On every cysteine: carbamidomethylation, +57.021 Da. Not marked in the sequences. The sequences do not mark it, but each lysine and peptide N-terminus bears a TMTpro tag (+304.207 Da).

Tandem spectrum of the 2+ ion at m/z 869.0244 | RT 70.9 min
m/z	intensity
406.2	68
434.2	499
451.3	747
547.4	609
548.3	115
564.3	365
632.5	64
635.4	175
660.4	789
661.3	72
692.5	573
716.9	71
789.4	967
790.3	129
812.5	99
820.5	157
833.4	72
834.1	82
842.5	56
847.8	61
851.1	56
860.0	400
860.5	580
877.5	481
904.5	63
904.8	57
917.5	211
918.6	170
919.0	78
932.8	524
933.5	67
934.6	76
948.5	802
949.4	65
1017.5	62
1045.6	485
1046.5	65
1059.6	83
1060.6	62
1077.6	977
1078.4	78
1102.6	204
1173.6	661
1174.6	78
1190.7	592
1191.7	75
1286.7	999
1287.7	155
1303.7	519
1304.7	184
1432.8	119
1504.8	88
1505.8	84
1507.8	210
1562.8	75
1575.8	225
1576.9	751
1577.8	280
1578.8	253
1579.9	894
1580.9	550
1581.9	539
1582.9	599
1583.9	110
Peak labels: {"y1 +K": 451.3, "y2 +L": 564.3, "y3 +A": 635.4, "y4 +G": 692.5, "y5 +Q": 820.5, "y6 +G": 877.5, "y7 +A": 948.5, "y8 +E": 1077.6, "y9 +I": 1190.7, "y10 +L": 1303.7, "b1 +E": 434.2, "b2 +L": 547.4, "b3 +I": 660.4, "b4 +E": 789.4, "b6 +AG": 917.5, "b7 +Q": 1045.6, "b8 +G": 1102.6, "b9 +A": 1173.6, "b10 +L": 1286.7, "y8-H2O": 1059.6, "b5-H2O": 842.5, "a1": 406.2, "a3": 632.5, "a7": 1017.5, "precursor-H2O++": 860.0, "b2 isotope": 548.3, "b3 isotope": 661.3, "b4 isotope": 790.3, "y7 isotope": 949.4, "b7 isotope": 1046.5, "y8 isotope": 1078.4, "b9 isotope": 1174.6, "y9 isotope": 1191.7, "b10 isotope": 1287.7, "y10 isotope": 1304.7}
Interpretation: ELIEAGQGALK
Est. probability: 0.99
Other contenders: n/a
Mods: only the fixed ones | Formula: C65[13C]14H135N15[15N]4O23 | Mass error: +0.8 ppm | Protein match: serine-type D-Ala-D-Ala carboxypeptidase (KY5_3489c, A0A291QAI1) | Protein positions: 881-891 | Protein's organism: Streptomyces formicae | Observed mass: 1736.034 Da | Order not shown by the fragments: none

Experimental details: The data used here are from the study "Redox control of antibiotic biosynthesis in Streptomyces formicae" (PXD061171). Species sampled: Streptomyces formicae. Experimental condition: material: whole-cell biomass; medium: SFM agar; time: 5 days growth. Digestion enzyme: trypsin. Tandem mass spectra were obtained on Orbitrap Eclipse by means of CID fragmentation. Fragment m/z values are accurate only to about 0.5.